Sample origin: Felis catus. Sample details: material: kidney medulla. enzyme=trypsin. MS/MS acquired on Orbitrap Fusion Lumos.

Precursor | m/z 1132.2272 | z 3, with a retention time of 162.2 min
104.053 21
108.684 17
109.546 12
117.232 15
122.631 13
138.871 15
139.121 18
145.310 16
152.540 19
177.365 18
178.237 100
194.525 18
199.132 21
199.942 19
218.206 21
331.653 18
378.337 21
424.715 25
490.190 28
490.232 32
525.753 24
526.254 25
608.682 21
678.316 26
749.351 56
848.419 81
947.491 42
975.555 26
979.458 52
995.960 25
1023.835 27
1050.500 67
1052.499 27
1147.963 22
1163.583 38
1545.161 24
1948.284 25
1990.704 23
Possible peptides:
1. [+229.1629]-MGMEAVMALLEATPDTQAC[+57.0215]VVSLSGNQSVR, 60%
Marked peaks:
y_9 947.491
b_4 678.316
b_5 749.351
b_6 848.419
b_7 979.458
b_8 1050.500
b_9 1163.583
imm. M 104.053